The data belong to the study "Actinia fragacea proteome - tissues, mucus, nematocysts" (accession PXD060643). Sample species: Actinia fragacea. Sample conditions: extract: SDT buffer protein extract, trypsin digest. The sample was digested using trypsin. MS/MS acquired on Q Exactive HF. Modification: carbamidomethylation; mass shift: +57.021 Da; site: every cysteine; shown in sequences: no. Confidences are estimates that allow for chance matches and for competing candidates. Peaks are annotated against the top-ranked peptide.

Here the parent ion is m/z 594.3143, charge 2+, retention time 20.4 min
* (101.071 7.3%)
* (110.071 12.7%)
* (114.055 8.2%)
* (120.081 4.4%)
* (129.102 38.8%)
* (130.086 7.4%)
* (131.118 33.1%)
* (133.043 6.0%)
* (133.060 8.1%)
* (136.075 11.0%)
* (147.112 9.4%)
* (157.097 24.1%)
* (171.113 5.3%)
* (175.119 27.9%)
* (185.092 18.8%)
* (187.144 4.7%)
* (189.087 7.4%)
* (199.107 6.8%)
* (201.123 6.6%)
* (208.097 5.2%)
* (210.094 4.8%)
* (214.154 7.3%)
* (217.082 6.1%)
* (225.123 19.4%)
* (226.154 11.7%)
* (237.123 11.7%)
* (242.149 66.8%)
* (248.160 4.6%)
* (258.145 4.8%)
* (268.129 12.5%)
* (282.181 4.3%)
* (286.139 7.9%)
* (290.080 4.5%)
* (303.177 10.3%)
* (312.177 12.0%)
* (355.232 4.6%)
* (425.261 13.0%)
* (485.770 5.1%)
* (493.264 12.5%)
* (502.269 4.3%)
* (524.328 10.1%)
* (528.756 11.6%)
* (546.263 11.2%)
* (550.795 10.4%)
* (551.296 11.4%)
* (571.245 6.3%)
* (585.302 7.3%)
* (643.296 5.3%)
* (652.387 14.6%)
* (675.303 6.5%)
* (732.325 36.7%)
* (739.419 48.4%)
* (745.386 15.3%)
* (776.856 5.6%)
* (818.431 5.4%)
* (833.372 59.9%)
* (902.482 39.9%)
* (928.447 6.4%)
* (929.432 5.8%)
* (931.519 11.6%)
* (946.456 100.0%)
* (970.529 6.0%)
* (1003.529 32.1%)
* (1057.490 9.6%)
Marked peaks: 175.119 is y1, 312.177 is y2, 425.261 is y3, 524.328 is y4, 652.387 is y5, 739.419 is y6, 902.482 is y7, 1003.529 is y8, 502.269 is y8++, 550.795 is y9++, 185.092 is b2, 286.139 is b3, 493.264 is y8-H2O++, 268.129 is b3-H2O, 157.097 is a2, 258.145 is a3, 585.302 is p-H2O++, 101.071 is Imm-Q, 110.071 is Imm-H, 136.075 is Imm-Y, 551.296 is y9++ 13C
First choice: SPTYSQVIHR [firm, 99%]
Modified residues: none
Elemental formula: C52H82N16O16
Calculated mass: 1186.6095 Da
Error: +3.9 ppm
Explained intensity: 36%
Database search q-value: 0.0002
Protein match: Methanethiol oxidase (LOC116301526, A0A6P8IIG1)
Order taken from the database: none